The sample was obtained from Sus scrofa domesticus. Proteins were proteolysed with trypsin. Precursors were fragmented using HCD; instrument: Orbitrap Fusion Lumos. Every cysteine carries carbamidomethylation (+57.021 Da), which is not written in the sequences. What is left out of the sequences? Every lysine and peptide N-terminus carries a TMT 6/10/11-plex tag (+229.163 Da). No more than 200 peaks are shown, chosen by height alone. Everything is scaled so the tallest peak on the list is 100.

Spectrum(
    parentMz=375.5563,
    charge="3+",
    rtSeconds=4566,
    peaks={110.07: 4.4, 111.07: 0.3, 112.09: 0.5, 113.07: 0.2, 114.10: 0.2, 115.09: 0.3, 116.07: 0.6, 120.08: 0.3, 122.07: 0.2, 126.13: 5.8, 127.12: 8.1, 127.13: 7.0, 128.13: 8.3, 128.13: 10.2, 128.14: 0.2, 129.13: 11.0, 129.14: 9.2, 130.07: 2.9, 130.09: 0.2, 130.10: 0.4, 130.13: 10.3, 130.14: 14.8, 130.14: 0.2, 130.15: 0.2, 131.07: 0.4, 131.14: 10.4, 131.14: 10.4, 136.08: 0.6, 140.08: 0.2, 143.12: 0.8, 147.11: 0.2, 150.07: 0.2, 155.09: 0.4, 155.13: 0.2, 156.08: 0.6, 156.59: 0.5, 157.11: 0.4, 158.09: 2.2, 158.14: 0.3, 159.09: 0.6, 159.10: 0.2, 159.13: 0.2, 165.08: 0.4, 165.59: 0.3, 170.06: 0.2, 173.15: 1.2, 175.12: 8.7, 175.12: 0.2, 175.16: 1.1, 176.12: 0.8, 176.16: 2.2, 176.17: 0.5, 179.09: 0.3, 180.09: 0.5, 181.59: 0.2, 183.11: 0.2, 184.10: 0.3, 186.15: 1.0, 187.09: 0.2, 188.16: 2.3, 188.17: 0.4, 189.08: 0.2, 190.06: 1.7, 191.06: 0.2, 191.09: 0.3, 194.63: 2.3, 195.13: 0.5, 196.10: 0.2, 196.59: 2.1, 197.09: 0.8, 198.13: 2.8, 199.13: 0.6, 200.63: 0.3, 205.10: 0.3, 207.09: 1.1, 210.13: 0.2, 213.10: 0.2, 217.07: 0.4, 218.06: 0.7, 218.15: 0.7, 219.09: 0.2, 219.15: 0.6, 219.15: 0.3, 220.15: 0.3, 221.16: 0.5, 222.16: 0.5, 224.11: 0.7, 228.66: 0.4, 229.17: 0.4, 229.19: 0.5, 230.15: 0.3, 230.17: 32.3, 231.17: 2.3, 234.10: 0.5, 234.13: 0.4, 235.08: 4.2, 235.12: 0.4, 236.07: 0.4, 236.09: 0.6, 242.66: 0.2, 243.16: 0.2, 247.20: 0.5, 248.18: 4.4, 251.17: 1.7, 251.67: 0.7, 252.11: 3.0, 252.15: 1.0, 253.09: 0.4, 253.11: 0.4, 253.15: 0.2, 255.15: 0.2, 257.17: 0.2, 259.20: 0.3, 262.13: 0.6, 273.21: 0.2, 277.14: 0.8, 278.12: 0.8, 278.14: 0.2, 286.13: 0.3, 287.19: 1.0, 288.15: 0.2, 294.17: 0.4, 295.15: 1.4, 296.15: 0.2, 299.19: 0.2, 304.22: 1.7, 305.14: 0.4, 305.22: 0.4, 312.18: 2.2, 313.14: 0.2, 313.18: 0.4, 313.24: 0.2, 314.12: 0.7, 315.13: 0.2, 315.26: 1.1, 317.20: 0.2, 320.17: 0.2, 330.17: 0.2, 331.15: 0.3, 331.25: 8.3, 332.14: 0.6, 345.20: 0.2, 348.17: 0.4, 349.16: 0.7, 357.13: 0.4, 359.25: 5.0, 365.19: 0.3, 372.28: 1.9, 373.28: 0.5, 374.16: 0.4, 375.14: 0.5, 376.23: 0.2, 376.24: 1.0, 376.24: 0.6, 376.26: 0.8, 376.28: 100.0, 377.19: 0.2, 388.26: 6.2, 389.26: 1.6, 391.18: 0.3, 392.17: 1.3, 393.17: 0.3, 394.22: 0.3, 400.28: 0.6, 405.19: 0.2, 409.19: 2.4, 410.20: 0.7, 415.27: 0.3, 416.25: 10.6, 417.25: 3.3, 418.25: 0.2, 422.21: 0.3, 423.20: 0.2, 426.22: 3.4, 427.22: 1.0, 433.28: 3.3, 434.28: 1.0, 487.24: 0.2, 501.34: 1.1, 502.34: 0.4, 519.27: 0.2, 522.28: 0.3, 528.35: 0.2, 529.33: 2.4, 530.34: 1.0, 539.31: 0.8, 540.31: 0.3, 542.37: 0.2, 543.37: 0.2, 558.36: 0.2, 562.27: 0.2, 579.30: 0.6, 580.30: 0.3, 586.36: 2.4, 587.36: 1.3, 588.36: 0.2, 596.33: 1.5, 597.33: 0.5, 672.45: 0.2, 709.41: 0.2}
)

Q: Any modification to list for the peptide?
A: No modification to report.

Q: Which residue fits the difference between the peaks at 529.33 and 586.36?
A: Between the peaks lies a gap of 57.03, matching glycine (G), for which the residue mass is 57.02.

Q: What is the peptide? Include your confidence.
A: WIGLNHR
Conf.: almost certain, 99%

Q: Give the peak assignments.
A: 230.17 is whole tag, 130.14 is tag reporter, 129.13 is tag reporter, 416.25 is b1, 131.14 is tag reporter, 131.14 is tag reporter, 130.13 is tag reporter, 128.13 is tag reporter, 129.14 is tag reporter, 175.12 is y1, 128.13 is tag reporter, 127.12 is tag reporter, 127.13 is tag reporter, 388.26 is a1, 126.13 is tag reporter, 110.07 is immonium H, 426.22 is y3, 417.25 is b1 iso1, 529.33 is b2, 586.36 is b3, 409.19 is y3-NH3, 231.17 is whole tag iso1, 158.09 is y1-NH3, 312.18 is y2, 389.26 is a1 iso1, 596.33 is y5, 295.15 is y2-NH3, 587.36 is b3 iso1, 501.34 is a2, 427.22 is y3 iso1, 530.34 is b2 iso1, 176.12 is y1 iso1, 539.31 is y4, 410.20 is y3-NH3 iso1, 159.09 is immonium W, 579.30 is y5-NH3, 597.33 is y5 iso1, 156.59 is y2^2, 112.09 is immonium R-NH3, 294.17 is y2-H2O, 157.11 is y1-H2O, 313.18 is y2 iso1, 502.34 is a2 iso1, 580.30 is y5-NH3 iso1, 422.21 is internal GLNH, 111.07 is immonium H iso1, 540.31 is y4 iso1, 365.19 is internal LNH, 205.10 is y3-NH3^2, 522.28 is y4-NH3, 130.14 is tag reporter, 130.15 is tag reporter, 418.25 is b1 iso2, 558.36 is a3, 296.15 is y2-NH3 iso1, 709.41 is y6, 128.14 is tag reporter, 588.36 is b3 iso2, 159.10 is y1-NH3 iso1

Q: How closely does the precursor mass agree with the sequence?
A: +1.5 ppm, based on a calculated m/z of 375.5557.

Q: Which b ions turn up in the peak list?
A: b1, b2 and b3.